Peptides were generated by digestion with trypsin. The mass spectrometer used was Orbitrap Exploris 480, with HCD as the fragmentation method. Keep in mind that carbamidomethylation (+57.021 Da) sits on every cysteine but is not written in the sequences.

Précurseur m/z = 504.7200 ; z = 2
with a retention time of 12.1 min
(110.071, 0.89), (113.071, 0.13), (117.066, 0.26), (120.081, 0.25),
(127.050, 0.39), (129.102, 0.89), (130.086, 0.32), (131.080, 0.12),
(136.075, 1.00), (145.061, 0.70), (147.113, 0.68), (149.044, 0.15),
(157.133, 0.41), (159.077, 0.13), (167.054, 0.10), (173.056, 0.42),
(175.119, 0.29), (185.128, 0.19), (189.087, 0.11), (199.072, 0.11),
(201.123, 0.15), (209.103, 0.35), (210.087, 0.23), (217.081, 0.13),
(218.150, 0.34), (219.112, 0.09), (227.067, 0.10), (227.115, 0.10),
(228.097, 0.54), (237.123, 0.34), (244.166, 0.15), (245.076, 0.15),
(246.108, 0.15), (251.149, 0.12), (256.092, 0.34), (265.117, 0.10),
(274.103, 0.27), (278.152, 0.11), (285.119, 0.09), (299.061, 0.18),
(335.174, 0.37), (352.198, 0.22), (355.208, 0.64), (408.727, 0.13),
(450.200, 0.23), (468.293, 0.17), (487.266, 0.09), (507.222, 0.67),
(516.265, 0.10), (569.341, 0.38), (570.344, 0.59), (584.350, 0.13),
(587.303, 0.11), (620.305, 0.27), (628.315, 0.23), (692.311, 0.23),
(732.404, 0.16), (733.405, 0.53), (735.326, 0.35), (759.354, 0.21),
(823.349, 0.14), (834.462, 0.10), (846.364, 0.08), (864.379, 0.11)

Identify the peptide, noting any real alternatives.
GSEDLGN(+0.98)GMK (0.99)

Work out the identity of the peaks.
a2 117.066; b2-H2O 127.050; y1-H2O 129.102; y1-NH3 130.086; b2 145.061; y1 147.113; a3 246.108; b3-H2O 256.092; b3 274.103; y2 278.152; y3 335.174; y4 450.200; y5 507.222; y6 620.305; y7 735.326; y8-H2O 846.364; y8 864.379

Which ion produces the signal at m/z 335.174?
The annotation at m/z 335.174 is y3, which stands for the last 3 residues (GMK), charge 1+.